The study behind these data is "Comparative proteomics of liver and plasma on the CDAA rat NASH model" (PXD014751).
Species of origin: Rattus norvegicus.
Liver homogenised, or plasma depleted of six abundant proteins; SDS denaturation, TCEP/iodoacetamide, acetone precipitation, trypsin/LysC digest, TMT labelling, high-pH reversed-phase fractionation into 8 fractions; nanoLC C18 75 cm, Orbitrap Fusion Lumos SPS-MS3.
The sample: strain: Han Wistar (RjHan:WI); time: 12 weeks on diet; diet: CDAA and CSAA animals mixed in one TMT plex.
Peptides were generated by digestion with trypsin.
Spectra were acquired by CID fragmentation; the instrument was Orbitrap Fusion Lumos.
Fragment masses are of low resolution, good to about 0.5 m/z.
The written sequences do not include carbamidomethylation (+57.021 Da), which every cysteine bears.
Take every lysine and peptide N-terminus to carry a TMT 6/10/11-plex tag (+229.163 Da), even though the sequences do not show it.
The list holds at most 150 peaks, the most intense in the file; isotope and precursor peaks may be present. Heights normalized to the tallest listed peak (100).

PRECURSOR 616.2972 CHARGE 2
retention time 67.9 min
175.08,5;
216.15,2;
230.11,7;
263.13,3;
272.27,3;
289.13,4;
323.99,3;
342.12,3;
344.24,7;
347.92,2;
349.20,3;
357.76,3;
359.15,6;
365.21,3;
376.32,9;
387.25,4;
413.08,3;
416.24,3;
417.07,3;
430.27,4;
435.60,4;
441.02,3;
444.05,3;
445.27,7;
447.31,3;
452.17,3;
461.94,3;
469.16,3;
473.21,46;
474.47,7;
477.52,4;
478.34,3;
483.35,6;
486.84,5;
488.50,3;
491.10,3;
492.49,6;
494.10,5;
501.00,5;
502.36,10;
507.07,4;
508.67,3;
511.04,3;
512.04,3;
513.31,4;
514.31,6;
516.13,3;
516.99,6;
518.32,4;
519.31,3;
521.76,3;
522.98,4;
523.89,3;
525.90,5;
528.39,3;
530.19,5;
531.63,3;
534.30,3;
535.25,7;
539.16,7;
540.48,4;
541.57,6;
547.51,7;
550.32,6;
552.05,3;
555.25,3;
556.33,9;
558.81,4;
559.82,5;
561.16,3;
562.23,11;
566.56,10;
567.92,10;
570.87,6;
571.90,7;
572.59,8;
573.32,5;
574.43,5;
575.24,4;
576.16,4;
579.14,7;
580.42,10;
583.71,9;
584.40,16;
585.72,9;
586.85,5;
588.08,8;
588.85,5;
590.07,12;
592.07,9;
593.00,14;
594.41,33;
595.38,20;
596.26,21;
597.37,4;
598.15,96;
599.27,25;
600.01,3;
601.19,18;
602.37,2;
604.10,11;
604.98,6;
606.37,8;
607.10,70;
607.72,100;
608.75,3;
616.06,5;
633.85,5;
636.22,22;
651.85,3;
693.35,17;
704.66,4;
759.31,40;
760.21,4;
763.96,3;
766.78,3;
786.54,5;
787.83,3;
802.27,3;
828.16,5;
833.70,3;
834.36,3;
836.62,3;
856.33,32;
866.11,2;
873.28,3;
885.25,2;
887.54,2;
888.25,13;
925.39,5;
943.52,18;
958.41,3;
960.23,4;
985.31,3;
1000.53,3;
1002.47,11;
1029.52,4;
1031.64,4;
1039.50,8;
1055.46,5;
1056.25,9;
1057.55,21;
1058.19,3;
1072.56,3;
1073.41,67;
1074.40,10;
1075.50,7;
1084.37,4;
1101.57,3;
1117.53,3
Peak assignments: 175.08 [y1 +R]; 289.13 [y2 +N]; 376.32 [y3 +S]; 596.26 [y5 +GY]; 759.31 [y6 +Y]; 888.25 [y7 +E]; 344.24 [b1 +N]; 473.21 [b2 +E]; 636.22 [b3 +Y]; 693.35 [b4 +G]; 856.33 [b5 +Y]; 943.52 [b6 +S]; 1057.55 [b7 +N]; 359.15 [y3-NH3]; 925.39 [b6-H2O]; 1039.50 [b7-H2O]; 445.27 [a2]; 607.72 [precursor-H2O 2+]; 597.37 [y5 isotope]; 760.21 [y6 isotope]
Peptide matches: {"NEYGYSNR": "secure, 99%"}
Calculated mass: 1230.5832 Da
Precursor mass error: -2.7 ppm
Precursor neutral mass: 1230.580 Da
Order taken from the database: none